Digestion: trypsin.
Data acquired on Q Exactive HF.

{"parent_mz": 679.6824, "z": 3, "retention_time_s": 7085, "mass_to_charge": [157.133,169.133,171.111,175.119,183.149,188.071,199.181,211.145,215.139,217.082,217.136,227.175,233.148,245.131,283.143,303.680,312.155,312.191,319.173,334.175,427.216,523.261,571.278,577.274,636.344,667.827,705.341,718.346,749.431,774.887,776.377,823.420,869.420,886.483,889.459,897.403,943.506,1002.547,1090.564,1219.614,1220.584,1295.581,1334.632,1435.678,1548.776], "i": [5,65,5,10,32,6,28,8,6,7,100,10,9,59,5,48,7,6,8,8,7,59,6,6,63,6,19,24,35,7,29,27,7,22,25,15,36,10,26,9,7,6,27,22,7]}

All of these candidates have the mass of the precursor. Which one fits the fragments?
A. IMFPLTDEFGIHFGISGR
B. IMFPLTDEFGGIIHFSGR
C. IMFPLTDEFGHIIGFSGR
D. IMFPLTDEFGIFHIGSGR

C, IMFPLTDEFGHIIGFSGR.

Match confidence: 0.99
Peaks accounted for: 175.119 y(1) | 183.149 PL-CO internal | 199.181 II-CO internal | 211.145 PL internal | 215.139 LT internal | 217.082 TD internal | 217.136 a(2) | 227.175 II internal | 245.131 b(2) | 312.191 PLT internal | 319.173 y(3) | 427.216 PLTD internal | 523.261 y(5) | 636.344 y(6) | 667.827 y(12)++ | 718.346 y(13)++ | 749.431 y(7) | 774.887 y(14)++ | 823.420 y(15)++ | 886.483 y(8) | 943.506 y(9) | 1090.564 y(10) | 1219.614 y(11) | 1334.632 y(12) | 1435.678 y(13) | 1548.776 y(14)
Likely interfering peptide: LGYFDEMKESLSQSVILAQETAEK (4+), giving 171.111 b(2) | 334.175 b(3) | 705.341 y(6) | 776.377 y(7) | 889.459 y(8) | 1002.547 y(9)